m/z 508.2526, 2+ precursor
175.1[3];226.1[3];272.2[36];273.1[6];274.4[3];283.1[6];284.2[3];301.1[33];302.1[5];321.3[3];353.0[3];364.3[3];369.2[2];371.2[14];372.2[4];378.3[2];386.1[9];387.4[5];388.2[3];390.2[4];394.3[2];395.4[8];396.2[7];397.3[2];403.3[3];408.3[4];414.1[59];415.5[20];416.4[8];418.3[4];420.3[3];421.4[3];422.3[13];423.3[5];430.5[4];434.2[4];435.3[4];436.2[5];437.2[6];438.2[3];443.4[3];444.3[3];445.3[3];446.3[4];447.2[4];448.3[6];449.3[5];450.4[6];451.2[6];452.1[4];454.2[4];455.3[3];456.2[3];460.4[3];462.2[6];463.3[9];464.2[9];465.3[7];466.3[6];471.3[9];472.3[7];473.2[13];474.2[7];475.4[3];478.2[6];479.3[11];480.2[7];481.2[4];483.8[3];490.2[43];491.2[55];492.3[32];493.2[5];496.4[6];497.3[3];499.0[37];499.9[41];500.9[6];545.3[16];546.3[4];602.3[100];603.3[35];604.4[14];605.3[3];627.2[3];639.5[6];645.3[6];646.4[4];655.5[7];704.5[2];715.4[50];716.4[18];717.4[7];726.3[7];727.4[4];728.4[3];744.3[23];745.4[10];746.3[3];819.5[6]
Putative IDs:
#1 DGQIGC[Propionamide]VPR [90%]
Modifications: propionamide on C6
Monoisotopic mass: 1014.4917 Da
Mass error: -1.0 ppm
Backbone bonds with an ion: 7 of 8
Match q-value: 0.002
Peak labels: y1 175.1; y2 272.2; b3-H2O 283.1; b3 301.1; y3 371.2; y3 isotope 372.2; b4 414.1; y7++ 422.3; b5-NH3 454.2; b5 471.3; parent-H2O++ 499.0; y4 545.3; y4 isotope 546.3; y5 602.3; y5 isotope 603.3; b6-H2O 627.2; b6 645.3; y6 715.4; y6 isotope 716.4; b7-H2O 726.3; b7 744.3; b7 isotope 745.4

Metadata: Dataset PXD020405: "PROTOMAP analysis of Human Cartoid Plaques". The sample is from Homo sapiens. Experimental condition: material: carotid atherosclerotic plaque tissue; clinical group: carotid atherosclerosis; method: SDS-PAGE in-gel tryptic digest, label-free LC-MS/MS; fraction: gel band 11. Protease: trypsin. The fragments were produced by CID. MS2 resolution: low (0.5 m/z tolerance).